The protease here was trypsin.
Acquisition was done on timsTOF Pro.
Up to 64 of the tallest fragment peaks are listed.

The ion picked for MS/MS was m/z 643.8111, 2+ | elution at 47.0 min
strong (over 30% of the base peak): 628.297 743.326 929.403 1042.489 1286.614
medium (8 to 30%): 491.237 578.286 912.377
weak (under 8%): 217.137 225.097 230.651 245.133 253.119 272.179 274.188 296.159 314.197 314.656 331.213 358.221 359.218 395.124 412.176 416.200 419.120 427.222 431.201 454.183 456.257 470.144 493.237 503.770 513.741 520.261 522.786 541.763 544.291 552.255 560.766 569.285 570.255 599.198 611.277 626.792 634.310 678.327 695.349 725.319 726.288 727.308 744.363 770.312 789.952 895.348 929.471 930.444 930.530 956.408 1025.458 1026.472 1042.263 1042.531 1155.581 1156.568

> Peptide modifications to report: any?
Yes, it carries carbamidomethylation on C7.

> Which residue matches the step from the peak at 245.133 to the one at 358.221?
For a gap of 113.088, the match is leucine or isoleucine (L/I), with residue mass 113.084.

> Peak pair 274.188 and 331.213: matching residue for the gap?
A gap of 57.025 fits glycine (G), residue mass 57.021.

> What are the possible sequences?
1. MLLWDHC[Carbamidomethyl]GVR (prob. 0.99)

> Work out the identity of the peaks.
274.188 y2, 331.213 y3, 491.237 y4, 628.297 y5, 314.656 y5++, 743.326 y6, 929.403 y7, 1042.489 y8, 1155.581 y9, 578.286 y9++, 245.133 b2, 358.221 b3, 544.291 b4, 956.408 b7, 611.277 y5-NH3, 725.319 y6-H2O, 726.288 y6-NH3, 912.377 y7-NH3, 1025.458 y8-NH3, 569.285 y9-H2O++, 217.137 a2, 1286.614 precursor, 470.144 DHC[Carbamidomethyl]G internal, 552.255 LWDH internal

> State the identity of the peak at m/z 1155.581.
At m/z 1155.581: y9, corresponding to the last 9 residues (LLWDHCGVR), charge 1+.

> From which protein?
trypsin (habp2, A0A674DU05, Salmo trutta), residues 270 to 279.

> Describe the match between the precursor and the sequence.
Referenced to the computed m/z of 643.8103, the error is +1.3 ppm.